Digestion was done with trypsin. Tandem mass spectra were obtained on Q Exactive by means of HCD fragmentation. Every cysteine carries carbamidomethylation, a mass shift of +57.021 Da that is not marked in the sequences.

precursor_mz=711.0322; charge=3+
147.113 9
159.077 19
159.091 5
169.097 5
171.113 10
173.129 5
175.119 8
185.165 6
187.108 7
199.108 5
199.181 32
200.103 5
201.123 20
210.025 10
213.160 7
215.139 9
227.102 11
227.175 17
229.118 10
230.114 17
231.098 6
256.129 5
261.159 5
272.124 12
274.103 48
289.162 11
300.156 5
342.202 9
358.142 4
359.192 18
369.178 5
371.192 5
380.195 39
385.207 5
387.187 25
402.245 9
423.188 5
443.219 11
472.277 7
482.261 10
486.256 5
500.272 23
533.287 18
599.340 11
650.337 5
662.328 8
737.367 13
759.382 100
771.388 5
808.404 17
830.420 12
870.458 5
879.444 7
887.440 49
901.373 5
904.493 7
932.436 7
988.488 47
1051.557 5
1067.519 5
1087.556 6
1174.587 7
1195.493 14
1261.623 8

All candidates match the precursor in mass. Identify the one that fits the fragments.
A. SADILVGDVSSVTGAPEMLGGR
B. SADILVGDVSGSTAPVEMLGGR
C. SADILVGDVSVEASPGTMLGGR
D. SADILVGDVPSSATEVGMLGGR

SADILVGDVSSVTGAPEMLGGR, listed as A. Matched fragment ions of the b and y series: 20 for A, 14 for B, 13 for C and 12 for D.

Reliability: 99%
Matched peaks:
m/z 159.077: b2
m/z 169.097: int AP
m/z 171.113: int LG
m/z 173.129: int VT-CO
m/z 175.119: y1
m/z 185.165: int LV-CO
m/z 187.108: int VS
m/z 199.108: int PE-CO
m/z 199.181: int IL-CO
m/z 201.123: int VT
m/z 213.160: int LV
m/z 227.102: int PE
m/z 227.175: int IL
m/z 229.118: int DI
m/z 230.114: int TGA
m/z 272.124: int VGD
m/z 274.103: b3
m/z 289.162: y3
m/z 300.156: int ADI
m/z 342.202: int DIL
m/z 358.142: int PEM
m/z 359.192: a4
m/z 369.178: b4-H2O
m/z 371.192: y7-H2O++
m/z 380.195: y7++
m/z 385.207: int LVGD
m/z 387.187: b4
m/z 402.245: y4
m/z 472.277: a5
m/z 482.261: b5-H2O
m/z 500.272: b5
m/z 533.287: y5
m/z 599.340: b6
m/z 662.328: y6
m/z 759.382: y7
m/z 771.388: b8
m/z 830.420: y8
m/z 870.458: b9
m/z 887.440: y9
m/z 988.488: y10
m/z 1087.556: y11
m/z 1174.587: y12
m/z 1261.623: y13